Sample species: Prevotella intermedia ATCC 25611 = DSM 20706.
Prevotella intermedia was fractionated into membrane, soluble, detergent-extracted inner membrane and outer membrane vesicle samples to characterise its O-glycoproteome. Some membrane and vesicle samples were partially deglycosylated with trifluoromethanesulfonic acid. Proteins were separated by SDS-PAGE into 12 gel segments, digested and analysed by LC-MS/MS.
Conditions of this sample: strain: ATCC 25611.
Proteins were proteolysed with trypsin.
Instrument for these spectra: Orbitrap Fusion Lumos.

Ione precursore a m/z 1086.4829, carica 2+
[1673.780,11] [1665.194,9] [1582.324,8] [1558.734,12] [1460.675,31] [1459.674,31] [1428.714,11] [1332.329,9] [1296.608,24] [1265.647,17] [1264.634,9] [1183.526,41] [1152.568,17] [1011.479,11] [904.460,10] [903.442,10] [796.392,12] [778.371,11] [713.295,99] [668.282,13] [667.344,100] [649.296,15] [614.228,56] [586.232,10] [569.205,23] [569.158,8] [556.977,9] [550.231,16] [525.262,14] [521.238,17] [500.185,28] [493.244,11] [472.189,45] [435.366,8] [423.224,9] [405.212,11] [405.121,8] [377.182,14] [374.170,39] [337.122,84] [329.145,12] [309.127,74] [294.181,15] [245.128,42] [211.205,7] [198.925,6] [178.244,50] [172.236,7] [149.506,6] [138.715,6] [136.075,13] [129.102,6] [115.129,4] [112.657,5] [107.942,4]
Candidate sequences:
1. [Acetyl]-MYYNVYIGDNTEPFEFK (0.90)
PTMs: acetylation on the N-terminus | Chemical formula: C102H138N20O31S | Mass error: -2.1 ppm | Bond coverage: 11 of 16 | Measured neutral mass: 2170.951 Da | Residues whose order the peaks leave open: M1-Y2, G8-D9, N10-T11, P13-F14, F16-K17
Peaks accounted for: 294.181 y2; 423.224 y3; 667.344 y5; 796.392 y6; 1011.479 y8; 1183.526 y10; 1296.608 y11; 1459.674 y12; 1558.734 y13; 337.122 b2; 500.185 b3; 614.228 b4; 713.295 b5; 129.102 y1-H2O; 405.212 y3-H2O; 778.371 y6-H2O; 309.127 a2; 472.189 a3; 586.232 a4; 245.128 internal-PF; 374.170 internal-EPF; 377.182 internal-YNV; 521.238 internal-PFEF; 136.075 imm. Y; 1460.675 y12 13C